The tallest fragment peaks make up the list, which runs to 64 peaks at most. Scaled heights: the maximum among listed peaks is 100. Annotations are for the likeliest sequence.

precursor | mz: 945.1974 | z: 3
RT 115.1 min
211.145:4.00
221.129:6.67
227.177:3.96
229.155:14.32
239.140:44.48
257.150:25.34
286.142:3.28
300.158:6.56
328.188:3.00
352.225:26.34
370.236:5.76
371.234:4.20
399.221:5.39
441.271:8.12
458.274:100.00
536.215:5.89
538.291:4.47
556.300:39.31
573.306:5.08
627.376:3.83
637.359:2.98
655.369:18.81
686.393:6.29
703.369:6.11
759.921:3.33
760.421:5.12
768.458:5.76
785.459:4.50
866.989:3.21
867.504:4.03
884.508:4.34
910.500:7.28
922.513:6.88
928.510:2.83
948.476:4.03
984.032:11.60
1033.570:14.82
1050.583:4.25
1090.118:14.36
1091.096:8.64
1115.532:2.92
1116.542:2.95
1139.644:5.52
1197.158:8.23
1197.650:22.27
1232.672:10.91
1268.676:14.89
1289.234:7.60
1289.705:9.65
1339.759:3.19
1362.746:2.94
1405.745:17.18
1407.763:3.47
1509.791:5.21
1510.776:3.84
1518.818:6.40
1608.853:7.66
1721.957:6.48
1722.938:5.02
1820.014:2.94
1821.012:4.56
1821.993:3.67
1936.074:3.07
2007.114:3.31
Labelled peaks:
y4: 458.274
y5: 573.306
y6: 686.393
y7: 785.459
y8: 922.513
y9: 1050.583
y10: 1197.650
y11: 1268.676
y12: 1405.745
y12^2: 703.369
y13: 1518.818
y13^2: 759.921
y15^2: 866.989
y16: 1820.014
y16^2: 910.500
y17^2: 984.032
y18^2: 1033.570
y19^2: 1090.118
y20^2: 1139.644
y21^2: 1197.158
y22^2: 1232.672
y23^2: 1289.234
y24^2: 1339.759
b2: 257.150
b3: 370.236
b4: 441.271
b5: 556.300
b6: 655.369
b7: 768.458
b8: 867.504
y4-NH3^2: 221.129
b2-H2O: 239.140
b3-H2O: 352.225
b5-H2O: 538.291
b6-H2O: 637.359
a2: 229.155
a6: 627.376
int LL: 227.177
int ADV: 286.142
int LAD: 300.158
int DVI: 328.188
y13^2 M+1: 760.421
y16 M+1: 1821.012
Potential peptides:
1. [Acetyl]-ITLADVIVFSTLLHAFQHVLDPSVR (prob. 0.90)
Elemental formula: C132H209N33O36; Monoisotopic mass: 2832.5538 Da; Mass error: +5.8 ppm; Matched intensity: 84%; Bond coverage: 20 of 24; Neutral mass: 2832.570 Da

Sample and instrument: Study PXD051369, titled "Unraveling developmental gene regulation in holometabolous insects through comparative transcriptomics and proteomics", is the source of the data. Species of origin: Bombyx mori. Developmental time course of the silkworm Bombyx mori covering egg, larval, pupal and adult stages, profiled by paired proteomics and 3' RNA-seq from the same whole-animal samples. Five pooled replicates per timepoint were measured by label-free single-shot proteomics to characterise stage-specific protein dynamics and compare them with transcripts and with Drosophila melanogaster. Experimental condition: material: whole animal; time: pupa, day 3 post-pupation; stage: pupa. Protein digestion was performed with trypsin. MS/MS on Orbitrap Exploris 480, fragmentation by HCD.